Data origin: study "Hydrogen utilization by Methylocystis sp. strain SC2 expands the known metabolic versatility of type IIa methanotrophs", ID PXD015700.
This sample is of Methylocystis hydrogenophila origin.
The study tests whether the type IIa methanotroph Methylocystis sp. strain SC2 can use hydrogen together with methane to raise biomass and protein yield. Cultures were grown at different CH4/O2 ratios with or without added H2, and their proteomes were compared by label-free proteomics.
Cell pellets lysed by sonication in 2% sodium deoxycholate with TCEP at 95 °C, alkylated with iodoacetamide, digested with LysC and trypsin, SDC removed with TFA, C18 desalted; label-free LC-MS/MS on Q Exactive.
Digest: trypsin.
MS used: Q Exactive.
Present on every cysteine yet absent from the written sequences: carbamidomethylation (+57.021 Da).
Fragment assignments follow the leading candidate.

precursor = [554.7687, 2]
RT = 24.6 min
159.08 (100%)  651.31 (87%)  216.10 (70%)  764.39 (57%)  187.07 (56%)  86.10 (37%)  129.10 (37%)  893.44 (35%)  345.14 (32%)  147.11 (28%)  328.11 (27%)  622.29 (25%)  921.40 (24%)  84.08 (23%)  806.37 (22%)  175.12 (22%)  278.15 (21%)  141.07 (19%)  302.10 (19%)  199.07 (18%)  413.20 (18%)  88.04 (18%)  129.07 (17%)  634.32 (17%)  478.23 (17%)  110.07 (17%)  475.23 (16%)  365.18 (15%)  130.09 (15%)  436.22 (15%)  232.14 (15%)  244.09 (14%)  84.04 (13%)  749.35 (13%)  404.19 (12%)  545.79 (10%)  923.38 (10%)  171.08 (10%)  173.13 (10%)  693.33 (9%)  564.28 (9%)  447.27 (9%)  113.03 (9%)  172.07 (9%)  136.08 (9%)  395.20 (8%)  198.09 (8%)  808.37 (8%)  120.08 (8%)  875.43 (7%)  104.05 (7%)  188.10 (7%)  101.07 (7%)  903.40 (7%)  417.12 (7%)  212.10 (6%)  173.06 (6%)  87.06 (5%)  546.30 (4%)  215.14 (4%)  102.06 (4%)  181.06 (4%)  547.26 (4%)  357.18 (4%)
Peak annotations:
84.04	imm E-H2O
84.08	imm K-NH3
86.10	imm L/I
87.06	imm N
101.07	imm Q
102.06	imm E
104.05	imm M
129.10	y1-H2O
130.09	y1-NH3
141.07	internal AS-H2O
147.11	y1
159.08	internal AS
188.10	a2
198.09	b2-H2O
199.07	b2-NH3
216.10	b2
244.09	internal NE
278.15	y2
328.11	b3-NH3
345.14	b3
357.18	internal NEL
365.18	y3
436.22	y4
547.26	y5-NH3
564.28	y5
651.31	y6
764.39	y7
875.43	y8-H2O
893.44	y8
Candidate: TNELSQASMK, 99%
Elemental formula: C44H77N13O18S
Monoisotopic mass: 1107.5230 Da
Precursor error: -0.2 ppm
Intensity explained: 60%
Bonds covered: 8 of 9
Protein match: Chaperone protein DnaK (dnaK, A0ABX6EHL0)
Protein positions: 583-592
Order not shown by the fragments: T1-N2
Likely also present: ADDDAFAGDGR, charge 2, m/z 555.23; its peaks: y1 175.12, b2 187.07, y2 232.14, b3 302.10, y4 404.19, b4 417.12, y5 475.23, y6 622.29, y7 693.33, y9 923.38